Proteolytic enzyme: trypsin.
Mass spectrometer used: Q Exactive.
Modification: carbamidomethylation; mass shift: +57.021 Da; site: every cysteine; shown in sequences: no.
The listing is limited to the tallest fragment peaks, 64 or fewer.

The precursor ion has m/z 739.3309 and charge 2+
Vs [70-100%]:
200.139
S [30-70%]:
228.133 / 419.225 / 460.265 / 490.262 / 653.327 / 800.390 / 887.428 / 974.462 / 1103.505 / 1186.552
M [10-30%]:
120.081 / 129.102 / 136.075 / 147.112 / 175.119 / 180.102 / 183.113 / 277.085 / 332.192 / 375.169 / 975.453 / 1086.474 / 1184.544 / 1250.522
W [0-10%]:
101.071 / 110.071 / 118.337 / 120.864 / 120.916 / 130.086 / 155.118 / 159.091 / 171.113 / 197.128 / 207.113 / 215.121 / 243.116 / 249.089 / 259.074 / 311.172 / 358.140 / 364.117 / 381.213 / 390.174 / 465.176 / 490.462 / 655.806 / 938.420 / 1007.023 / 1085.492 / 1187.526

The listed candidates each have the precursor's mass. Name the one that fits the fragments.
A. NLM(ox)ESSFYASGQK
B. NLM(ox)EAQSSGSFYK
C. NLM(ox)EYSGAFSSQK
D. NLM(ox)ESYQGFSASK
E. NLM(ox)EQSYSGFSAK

A; NLM(ox)ESSFYASGQK.

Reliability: 90%
Explained peaks: 147.112 = y1, 332.192 = y3, 419.225 = y4, 490.262 = y5, 653.327 = y6, 800.390 = y7, 887.428 = y8, 974.462 = y9, 1103.505 = y10, 1250.522 = y11, 228.133 = b2, 375.169 = b3, 129.102 = y1-H2O, 130.086 = y1-NH3, 1085.492 = y10-H2O, 1086.474 = y10-NH3, 311.172 = b3-CH4SO, 358.140 = b3-NH3, 200.139 = a2, 249.089 = int. M(ox)E-CO, 259.074 = int. M(ox)E-H2O, 277.085 = int. M(ox)E, 364.117 = int. M(ox)ES, 101.071 = immonium Q, 120.081 = immonium F, 136.075 = immonium Y